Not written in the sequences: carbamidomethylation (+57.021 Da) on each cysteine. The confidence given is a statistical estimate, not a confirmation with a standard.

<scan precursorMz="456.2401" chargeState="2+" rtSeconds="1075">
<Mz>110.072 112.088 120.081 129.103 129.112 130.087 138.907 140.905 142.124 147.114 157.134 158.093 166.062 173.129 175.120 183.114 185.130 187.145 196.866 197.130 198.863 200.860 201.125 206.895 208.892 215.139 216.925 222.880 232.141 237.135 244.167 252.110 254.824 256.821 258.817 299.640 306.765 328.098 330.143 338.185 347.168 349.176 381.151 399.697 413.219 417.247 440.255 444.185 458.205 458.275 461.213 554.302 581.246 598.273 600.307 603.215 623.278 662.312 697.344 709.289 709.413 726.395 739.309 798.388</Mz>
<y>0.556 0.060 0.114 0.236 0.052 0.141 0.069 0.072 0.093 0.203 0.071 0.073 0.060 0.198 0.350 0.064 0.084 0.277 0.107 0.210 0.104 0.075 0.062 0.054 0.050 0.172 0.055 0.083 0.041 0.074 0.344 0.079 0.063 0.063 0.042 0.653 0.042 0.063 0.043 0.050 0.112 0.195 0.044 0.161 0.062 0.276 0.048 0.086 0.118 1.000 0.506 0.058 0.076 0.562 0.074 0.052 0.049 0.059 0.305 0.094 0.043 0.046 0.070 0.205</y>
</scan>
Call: ITVHNGDR
Reliability: 0.99
Formula: C37H62N14O13 | Mass error: +3.9 ppm | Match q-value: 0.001 | Source protein: Large ribosomal subunit protein uL6 (RPL9B, Q5AEN2) | Order taken from the database: G6-D7
Ion assignments:
175.120 → y1
347.168 → y3
461.213 → y4
598.273 → y5
299.640 → y5++
697.344 → y6
349.176 → y6++
798.388 → y7
399.697 → y7++
215.139 → b2
158.093 → y1-NH3
330.143 → y3-NH3
444.185 → y4-NH3
581.246 → y5-NH3
197.130 → b2-H2O
187.145 → a2
173.129 → internal TV-CO
183.114 → internal TV-H2O
201.125 → internal TV
237.135 → internal VH
252.110 → internal HN
338.185 → internal TVH
110.072 → Imm-H
112.088 → Imm-R-NH3

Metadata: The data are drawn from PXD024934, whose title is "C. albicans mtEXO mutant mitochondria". organism=Candida albicans. Sample details: material: isolated mitochondria; extract: FASP trypsin digest. Digestion of the proteins employed trypsin. The instrument was LTQ Orbitrap Elite, and the fragmentation method was HCD.